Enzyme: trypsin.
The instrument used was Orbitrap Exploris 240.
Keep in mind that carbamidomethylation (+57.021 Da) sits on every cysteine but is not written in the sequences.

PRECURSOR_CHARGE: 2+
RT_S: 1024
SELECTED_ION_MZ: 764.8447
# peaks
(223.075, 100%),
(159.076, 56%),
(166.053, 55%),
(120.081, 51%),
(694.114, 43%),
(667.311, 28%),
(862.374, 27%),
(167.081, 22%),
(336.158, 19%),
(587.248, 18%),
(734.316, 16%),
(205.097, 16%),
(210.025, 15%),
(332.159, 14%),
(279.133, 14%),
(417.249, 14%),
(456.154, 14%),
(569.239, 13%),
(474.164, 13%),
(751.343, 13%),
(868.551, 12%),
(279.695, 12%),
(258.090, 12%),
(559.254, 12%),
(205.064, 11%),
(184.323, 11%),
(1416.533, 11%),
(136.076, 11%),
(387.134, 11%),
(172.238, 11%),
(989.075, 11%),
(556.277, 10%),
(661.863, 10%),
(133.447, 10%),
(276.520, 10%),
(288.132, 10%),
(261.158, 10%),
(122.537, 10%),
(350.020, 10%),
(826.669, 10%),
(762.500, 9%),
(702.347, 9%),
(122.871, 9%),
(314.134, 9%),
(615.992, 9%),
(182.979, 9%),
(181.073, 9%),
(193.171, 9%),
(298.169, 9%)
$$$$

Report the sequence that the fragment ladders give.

From precursor m/z 764.8447 and charge 2+, the neutral mass comes to 1527.675 Da.

y series, reading in from the C-terminus, initial value water plus a proton (19.018):
y1 166.053: +147.035 = M(+15.99)
y2 223.075: +57.022 = G
y3 336.158: +113.083 = L/I
y? 667.311: +331.153 = a gap, left open
End of the y ladder to MH+: 861.37 = a gap, left open

b-ion ladder, read starting at the N-terminus, from a single proton (1.007):
b2 258.090: +257.083 = perhaps C(+57.02) + P, or E + Q (order unknown)
b3 387.134: +129.044 = E
b4 474.164: +87.030 = S
b5 587.248: +113.084 = L/I
b6 734.316: +147.068 = F
b7 862.374: +128.058 = Q

What the steps support is (257.083 Da)ESLFQ(331.153 Da)LGM(+15.99); they leave the rest open. Each L may be isoleucine.

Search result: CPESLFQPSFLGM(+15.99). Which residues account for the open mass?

C(+57.02)P weighs 257.083, for the gap of 257.083.
PSF weighs 331.153, for the gap of 331.153.
Total: 1527.674 Da calculated, 1527.675 Da from the precursor.

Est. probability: 99%
What each peak is: 166.053 y1 +M(+15.99); 223.075 y2 +G; 336.158 y3 +L; 667.311 y6 +PSF; 258.090 b2 +CP; 387.134 b3 +E; 474.164 b4 +S; 587.248 b5 +L; 734.316 b6 +F; 862.374 b7 +Q; 159.076 y2-CH4SO; 205.064 y2-H2O; 456.154 b4-H2O; 569.239 b5-H2O; 559.254 a5; 261.158 int(LF); 314.134 int(PES); 332.159 int(PSF); 702.347 int(PESLFQ); 120.081 Imm-F